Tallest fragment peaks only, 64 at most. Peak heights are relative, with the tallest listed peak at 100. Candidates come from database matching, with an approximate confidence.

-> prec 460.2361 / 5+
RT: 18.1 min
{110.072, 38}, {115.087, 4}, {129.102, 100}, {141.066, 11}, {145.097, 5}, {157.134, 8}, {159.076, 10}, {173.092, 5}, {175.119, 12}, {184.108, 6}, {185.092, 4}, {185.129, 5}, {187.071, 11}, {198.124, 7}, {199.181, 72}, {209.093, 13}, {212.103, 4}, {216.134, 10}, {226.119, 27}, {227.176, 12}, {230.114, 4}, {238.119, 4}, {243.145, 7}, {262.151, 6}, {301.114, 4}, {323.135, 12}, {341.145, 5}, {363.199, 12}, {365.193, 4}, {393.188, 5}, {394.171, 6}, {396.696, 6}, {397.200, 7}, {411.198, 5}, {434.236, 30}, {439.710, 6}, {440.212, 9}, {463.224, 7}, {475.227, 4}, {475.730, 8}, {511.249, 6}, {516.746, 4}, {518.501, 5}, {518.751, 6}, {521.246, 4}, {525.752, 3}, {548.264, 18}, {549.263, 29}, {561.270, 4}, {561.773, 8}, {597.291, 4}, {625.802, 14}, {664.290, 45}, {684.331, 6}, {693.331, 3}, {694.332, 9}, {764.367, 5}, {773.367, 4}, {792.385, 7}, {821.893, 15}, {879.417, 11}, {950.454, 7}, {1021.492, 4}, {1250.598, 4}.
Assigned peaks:
- y1 +R, 175.119
- y2 +S, 262.151
- y3 +T, 363.199
- y4 +A, 434.236
- y5 +D, 549.263
- y6 +D, 664.290
- y7 +K, 792.385
- y7++, 396.696
- y8 +S, 879.417
- y8++, 440.212
- y9 +A, 950.454
- y9++, 475.730
- y10 +A, 1021.492
- y10++, 511.249
- y11++ +T, 561.773
- y12++ +A, 597.291
- y13 +G, 1250.598
- y13++, 625.802
- y14++ +H, 694.332
- y14+++, 463.224
- y16++ +SA, 773.367
- y17++ +P, 821.893
- y17+++, 548.264
- b2 +LI, 227.176
- y16-H2O++, 764.367
- a2, 199.181
- int SA-H2O, 141.066
- int AT-CO, 145.097
- int IA-CO, 157.134
- int SA, 159.076
- int AT, 173.092
- int PS, 185.092
- int IA, 185.129
- int AD, 187.071
- int SK-H2O, 198.124
- int GAT-H2O, 212.103
- int SK, 216.134
- int GAT, 230.114
- int NK, 243.145
- int ADN, 301.114
- int PSAH, 393.188
- int PSAHGA, 521.246
- H immonium, 110.072
First choice: LIADNKPSAHGATAASKDDATSR
Conf.: 99%
Runners-up: none found
Calculated mass: 2296.1408 Da; Mass error: +1.5 ppm; Share of listed intensity explained: 69%; Precursor neutral mass: 2296.144 Da; Stretches of unproven order: A3-K6, S8-A9

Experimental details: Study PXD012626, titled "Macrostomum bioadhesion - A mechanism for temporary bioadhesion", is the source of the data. Sample organism: Macrostomum lignano. The study identifies the proteins behind temporary adhesion in the flatworm Macrostomum lignano. Adhesive footprints from intact and tail-amputated worms, deglycosylated tail tissue, and lectin PNA pull-downs with blocked-lectin controls were analysed by LC-MS/MS after digestion with different proteases. The peptides result from digestion with trypsin. The instrument was Q Exactive, and the fragmentation method was HCD.